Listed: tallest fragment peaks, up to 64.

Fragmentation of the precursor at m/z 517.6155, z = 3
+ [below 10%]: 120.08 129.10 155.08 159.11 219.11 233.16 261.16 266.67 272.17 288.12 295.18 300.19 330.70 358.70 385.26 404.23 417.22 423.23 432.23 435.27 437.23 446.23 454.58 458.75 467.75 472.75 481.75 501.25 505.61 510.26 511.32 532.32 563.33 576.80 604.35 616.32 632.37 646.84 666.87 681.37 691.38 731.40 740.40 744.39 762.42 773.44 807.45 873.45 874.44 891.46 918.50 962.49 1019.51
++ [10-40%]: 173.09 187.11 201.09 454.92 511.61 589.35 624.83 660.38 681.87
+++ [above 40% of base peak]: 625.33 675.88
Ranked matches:
  AESGTKGLFAGFLPR, 99%
Modifications: none | Chemical formula: C71H111N19O20 | Precursor error: -0.4 ppm | Share of listed intensity explained: 66% | Precursor neutral mass: 1549.825 Da | Stretches of unproven order: G4-L8, P14-R15
Fragment ions: 272.17 -> y2; 385.26 -> y3; 532.32 -> y4; 266.67 -> y4²⁺; 589.35 -> y5; 295.18 -> y5²⁺; 660.38 -> y6; 330.70 -> y6²⁺; 807.45 -> y7; 404.23 -> y7²⁺; 632.37 -> y12²⁺; 675.88 -> y13²⁺; 740.40 -> y14²⁺; 201.09 -> b2; 288.12 -> b3; 744.39 -> b8; 891.46 -> b9; 446.23 -> b9²⁺; 962.49 -> b10; 481.75 -> b10²⁺; 1019.51 -> b11; 510.26 -> b11²⁺; 666.87 -> y13-H2O²⁺; 731.40 -> y14-H2O²⁺; 873.45 -> b9-H2O; 874.44 -> b9-NH3; 437.23 -> b9-H2O²⁺; 472.75 -> b10-H2O²⁺; 501.25 -> b11-H2O²⁺; 173.09 -> a2; 511.61 -> p-H2O³⁺; 219.11 -> internal FA; 233.16 -> internal LF-CO; 261.16 -> internal LF; 120.08 -> imm(F)

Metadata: The sample: run type: standard. The peptide ions were fragmented by HCD. Origin: chemical peptide synthesis.